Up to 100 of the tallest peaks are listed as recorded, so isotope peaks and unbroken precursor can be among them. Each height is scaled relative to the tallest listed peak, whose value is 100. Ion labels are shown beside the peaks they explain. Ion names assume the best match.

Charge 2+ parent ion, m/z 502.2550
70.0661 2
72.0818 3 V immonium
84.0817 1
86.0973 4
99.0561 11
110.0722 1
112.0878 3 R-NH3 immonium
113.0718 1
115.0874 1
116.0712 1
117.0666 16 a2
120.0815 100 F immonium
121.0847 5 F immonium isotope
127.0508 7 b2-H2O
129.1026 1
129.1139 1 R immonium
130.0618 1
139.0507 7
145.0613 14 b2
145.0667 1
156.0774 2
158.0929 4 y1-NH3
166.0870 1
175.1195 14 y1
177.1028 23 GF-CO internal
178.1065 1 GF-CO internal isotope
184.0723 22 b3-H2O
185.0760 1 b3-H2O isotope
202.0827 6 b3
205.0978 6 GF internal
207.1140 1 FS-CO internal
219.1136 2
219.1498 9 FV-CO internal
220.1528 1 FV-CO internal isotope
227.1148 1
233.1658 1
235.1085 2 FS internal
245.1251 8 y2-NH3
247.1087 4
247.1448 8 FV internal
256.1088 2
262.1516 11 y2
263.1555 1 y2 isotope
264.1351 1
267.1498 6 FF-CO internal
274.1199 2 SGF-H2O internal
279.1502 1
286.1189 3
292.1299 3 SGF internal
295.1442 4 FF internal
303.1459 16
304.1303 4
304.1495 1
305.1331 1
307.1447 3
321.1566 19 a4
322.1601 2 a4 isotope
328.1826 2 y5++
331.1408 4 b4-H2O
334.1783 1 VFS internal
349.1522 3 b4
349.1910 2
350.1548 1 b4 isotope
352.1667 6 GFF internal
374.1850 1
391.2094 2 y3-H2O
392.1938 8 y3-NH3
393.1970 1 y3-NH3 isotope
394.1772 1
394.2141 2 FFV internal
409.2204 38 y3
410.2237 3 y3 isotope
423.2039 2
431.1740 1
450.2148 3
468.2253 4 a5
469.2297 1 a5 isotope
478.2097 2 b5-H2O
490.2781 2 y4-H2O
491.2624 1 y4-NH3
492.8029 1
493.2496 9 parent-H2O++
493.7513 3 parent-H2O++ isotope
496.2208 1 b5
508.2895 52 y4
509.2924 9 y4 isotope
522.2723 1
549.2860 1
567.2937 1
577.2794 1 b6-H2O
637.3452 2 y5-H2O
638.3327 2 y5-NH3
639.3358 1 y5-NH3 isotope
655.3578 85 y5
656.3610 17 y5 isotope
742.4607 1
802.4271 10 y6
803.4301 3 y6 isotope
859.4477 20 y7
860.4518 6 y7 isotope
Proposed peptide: GSGFFVFSR
ID confidence: 99%
PTMs: none
Formula: C48H66N12O12
Explained intensity: 87%
Cleavages seen: 7 of 8
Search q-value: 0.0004
Neutral mass: 1002.495 Da
Residues whose order the peaks leave open: G1-S2

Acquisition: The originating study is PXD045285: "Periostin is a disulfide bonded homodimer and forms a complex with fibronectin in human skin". The analysed material came from Homo sapiens. The protease here was trypsin. Which instrument and fragmentation? Orbitrap Eclipse and HCD.